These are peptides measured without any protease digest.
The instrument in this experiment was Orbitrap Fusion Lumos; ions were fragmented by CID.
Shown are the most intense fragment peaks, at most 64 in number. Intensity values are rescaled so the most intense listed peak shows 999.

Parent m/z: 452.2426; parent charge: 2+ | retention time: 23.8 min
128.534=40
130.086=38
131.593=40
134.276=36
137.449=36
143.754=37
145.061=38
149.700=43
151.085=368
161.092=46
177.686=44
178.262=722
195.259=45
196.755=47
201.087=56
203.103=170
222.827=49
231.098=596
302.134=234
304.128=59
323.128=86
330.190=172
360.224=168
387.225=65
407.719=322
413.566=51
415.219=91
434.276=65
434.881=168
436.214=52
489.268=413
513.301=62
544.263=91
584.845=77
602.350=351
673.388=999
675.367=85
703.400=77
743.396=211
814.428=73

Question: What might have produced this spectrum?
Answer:
  TEAIEAKAA | 0.99

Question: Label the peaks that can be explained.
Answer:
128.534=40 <?>
130.086=38 <?>
131.593=40 <?>
134.276=36 <?>
137.449=36 <?>
143.754=37 <?>
145.061=38 <?>
149.700=43 <?>
151.085=368 <?>
161.092=46 <y2+>
177.686=44 <?>
178.262=722 <?>
195.259=45 <?>
196.755=47 <?>
201.087=56 <int. EA>
203.103=170 <a2+>
222.827=49 <?>
231.098=596 <b2+>
302.134=234 <b3+>
304.128=59 <?>
323.128=86 <?>
330.190=172 <?>
360.224=168 <y4+>
387.225=65 <a4+>
407.719=322 <b8++>
413.566=51 <?>
415.219=91 <b4+>
434.276=65 <?>
434.881=168 <?>
436.214=52 <?>
489.268=413 <y5+>
513.301=62 <?>
544.263=91 <b5+>
584.845=77 <?>
602.350=351 <y6+>
673.388=999 <y7+>
675.367=85 <?>
703.400=77 <?>
743.396=211 <b7+>
814.428=73 <b8+>

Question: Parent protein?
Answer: Nucleoprotein TPR (TPR, P12270), residues 663 to 671.

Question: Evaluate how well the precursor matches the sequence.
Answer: That is an error of -0.3 ppm, since the calculated m/z is 452.2427.

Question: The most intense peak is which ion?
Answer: m/z 673.388 is due to y7+, that is, the last 7 residues (AIEAKAA), charge 1+.

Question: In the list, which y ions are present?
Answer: y2, y4, y5, y6 and y7.